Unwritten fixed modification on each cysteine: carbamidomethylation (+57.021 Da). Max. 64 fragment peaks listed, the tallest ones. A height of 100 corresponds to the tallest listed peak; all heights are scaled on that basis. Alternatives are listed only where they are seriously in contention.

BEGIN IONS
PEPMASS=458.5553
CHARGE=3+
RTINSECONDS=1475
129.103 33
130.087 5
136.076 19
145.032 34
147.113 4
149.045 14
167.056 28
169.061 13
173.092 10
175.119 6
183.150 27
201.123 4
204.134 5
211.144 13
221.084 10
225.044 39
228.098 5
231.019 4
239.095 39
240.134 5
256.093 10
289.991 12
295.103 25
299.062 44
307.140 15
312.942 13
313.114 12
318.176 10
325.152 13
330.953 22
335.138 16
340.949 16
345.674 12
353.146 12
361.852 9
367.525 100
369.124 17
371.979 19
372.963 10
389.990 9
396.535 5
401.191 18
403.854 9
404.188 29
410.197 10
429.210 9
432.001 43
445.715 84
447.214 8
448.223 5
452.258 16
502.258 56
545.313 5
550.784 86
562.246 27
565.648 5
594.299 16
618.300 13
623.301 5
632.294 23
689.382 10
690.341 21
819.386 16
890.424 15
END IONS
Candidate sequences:
#1 EGSPLAEKDENGK [0.99]
Modified residues: none; Calculated monoisotopic mass: 1372.6470 Da; Matched intensity: 45%; From protein: Polyglutamylase complex subunit TTLL1 (TTLL1, O95922); Organism: Homo sapiens; Stretches of unproven order: E1-G2, D9-E10
Fragment annotation: 147.113 is y1 | 204.134 is y2 | 318.176 is y3 | 562.246 is y5 | 690.341 is y6 | 345.674 is y6²⁺ | 819.386 is y7 | 410.197 is y7²⁺ | 890.424 is y8 | 445.715 is y8²⁺ | 502.258 is y9²⁺ | 550.784 is y10²⁺ | 367.525 is y10³⁺ | 594.299 is y11²⁺ | 396.535 is y11³⁺ | 129.103 is y1-H2O | 130.087 is y1-NH3 | 429.210 is y4-H2O | 401.191 is y7-H2O²⁺ | 169.061 is b2-H2O | 256.093 is b3-H2O | 353.146 is b4-H2O

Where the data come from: The sample analysed here came from Homo sapiens. Proteolytic enzyme: trypsin. The fragmentation method was HCD.